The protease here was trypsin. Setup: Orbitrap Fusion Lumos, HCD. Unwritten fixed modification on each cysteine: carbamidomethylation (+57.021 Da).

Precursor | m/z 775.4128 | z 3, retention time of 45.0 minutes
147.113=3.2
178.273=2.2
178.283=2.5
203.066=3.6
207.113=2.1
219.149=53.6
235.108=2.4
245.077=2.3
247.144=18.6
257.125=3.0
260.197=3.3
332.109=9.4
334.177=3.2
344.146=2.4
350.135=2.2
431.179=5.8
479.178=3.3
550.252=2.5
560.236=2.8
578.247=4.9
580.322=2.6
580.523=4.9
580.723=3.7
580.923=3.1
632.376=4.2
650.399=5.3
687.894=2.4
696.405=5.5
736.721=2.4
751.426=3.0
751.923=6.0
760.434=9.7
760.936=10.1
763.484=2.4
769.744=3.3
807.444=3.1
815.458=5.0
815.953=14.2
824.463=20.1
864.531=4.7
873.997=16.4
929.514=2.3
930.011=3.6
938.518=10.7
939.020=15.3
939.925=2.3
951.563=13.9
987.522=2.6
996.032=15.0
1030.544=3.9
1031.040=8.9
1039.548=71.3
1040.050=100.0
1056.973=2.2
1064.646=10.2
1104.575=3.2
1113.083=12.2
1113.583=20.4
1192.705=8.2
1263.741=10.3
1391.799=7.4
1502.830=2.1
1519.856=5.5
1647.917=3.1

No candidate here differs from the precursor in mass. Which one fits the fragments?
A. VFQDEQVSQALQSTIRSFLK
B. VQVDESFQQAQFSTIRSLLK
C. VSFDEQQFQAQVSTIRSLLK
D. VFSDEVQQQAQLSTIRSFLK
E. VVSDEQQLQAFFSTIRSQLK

VFSDEVQQQAQLSTIRSFLK, labeled D.

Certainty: 99%
Peak identities:
| m/z | ion |
|---|---|
| 147.113 | y1 |
| 203.066 | SD internal |
| 207.113 | FS-CO internal |
| 219.149 | a2 |
| 235.108 | FS internal |
| 245.077 | DE internal |
| 247.144 | b2 |
| 257.125 | QQ internal |
| 260.197 | y2 |
| 332.109 | SDE internal |
| 334.177 | b3 |
| 344.146 | DEV internal |
| 350.135 | FSD internal |
| 431.179 | SDEV internal |
| 479.178 | FSDE internal |
| 550.252 | a5 |
| 560.236 | b5-H2O |
| 578.247 | b5 |
| 632.376 | y11^2+ |
| 650.399 | y5 |
| 687.894 | y12-NH3^2+ |
| 696.405 | y12^2+ |
| 751.426 | y13-H2O^2+ |
| 751.923 | y13-NH3^2+ |
| 760.434 | y13^2+ |
| 760.936 | y13^2+ 13C |
| 763.484 | y6 |
| 769.744 | p-NH3^3+ |
| 815.458 | y14-H2O^2+ |
| 815.953 | y14-NH3^2+ |
| 824.463 | y14^2+ |
| 864.531 | y7 |
| 873.997 | y15^2+ |
| 929.514 | y16-H2O^2+ |
| 930.011 | y16-NH3^2+ |
| 938.518 | y16^2+ |
| 939.020 | y16^2+ 13C |
| 951.563 | y8 |
| 987.522 | y17-NH3^2+ |
| 996.032 | y17^2+ |
| 1030.544 | y18-H2O^2+ |
| 1031.040 | y18-NH3^2+ |
| 1039.548 | y18^2+ |
| 1040.050 | y18^2+ 13C |
| 1064.646 | y9 |
| 1104.575 | y19-NH3^2+ |
| 1113.083 | y19^2+ |
| 1113.583 | y19^2+ 13C |
| 1192.705 | y10 |
| 1263.741 | y11 |
| 1391.799 | y12 |
| 1502.830 | y13-NH3 |
| 1519.856 | y13 |
| 1647.917 | y14 |